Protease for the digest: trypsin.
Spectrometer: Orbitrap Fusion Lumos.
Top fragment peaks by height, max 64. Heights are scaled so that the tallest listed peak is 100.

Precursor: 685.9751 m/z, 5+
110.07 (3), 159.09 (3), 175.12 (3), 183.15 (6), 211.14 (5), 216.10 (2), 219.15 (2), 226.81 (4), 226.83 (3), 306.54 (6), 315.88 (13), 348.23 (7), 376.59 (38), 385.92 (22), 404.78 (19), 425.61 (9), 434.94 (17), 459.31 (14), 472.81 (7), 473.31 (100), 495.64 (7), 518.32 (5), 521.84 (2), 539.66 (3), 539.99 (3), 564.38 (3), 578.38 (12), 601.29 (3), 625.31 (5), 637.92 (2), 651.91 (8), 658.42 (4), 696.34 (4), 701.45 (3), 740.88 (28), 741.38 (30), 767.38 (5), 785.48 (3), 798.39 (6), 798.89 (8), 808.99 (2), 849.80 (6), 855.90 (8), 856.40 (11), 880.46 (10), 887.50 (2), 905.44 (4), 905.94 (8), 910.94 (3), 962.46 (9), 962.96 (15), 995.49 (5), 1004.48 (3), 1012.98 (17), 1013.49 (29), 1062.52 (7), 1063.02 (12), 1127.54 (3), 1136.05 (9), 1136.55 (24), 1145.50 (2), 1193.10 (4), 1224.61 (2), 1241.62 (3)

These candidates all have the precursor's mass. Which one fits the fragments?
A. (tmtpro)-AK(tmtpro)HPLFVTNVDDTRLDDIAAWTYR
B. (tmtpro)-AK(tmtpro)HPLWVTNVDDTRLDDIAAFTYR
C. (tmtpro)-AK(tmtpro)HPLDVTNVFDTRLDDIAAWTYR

A

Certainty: 99%
Assigned peaks: 175.12: y1 +R; 625.31: y4 +WTY; 696.34: y5 +A; 767.38: y6 +A; 880.46: y7 +I; 995.49: y8 +D; 740.88: y12^2+; 798.39: y13^2+ +D; 855.90: y14^2+ +D; 905.44: y15^2+ +V; 962.46: y16^2+ +N; 1012.98: y17^2+ +T; 1062.52: y18^2+ +V; 1136.05: y19^2+ +F; 404.78: b2^2+ +(tmtpro)-AK(tmtpro); 473.31: b3^2+ +H; 315.88: b3^3+; 521.84: b4^2+ +P; 348.23: b4^3+; 578.38: b5^2+ +L; 385.92: b5^3+; 651.91: b6^2+ +F; 434.94: b6^3+; 701.45: b7^2+ +V; 808.99: b9^2+ +TN; 539.66: b9^3+; 1004.48: y17-NH3^2+; 1127.54: y19-NH3^2+; 183.15: internal PL-CO; 211.14: internal PL; 216.10: internal TN; 110.07: immonium H; 159.09: immonium W; 539.99: b9^3+ isotope; 741.38: y12^2+ isotope; 798.89: y13^2+ isotope; 856.40: y14^2+ isotope; 905.94: y15^2+ isotope; 962.96: y16^2+ isotope; 1013.49: y17^2+ isotope; 1063.02: y18^2+ isotope; 1136.55: y19^2+ isotope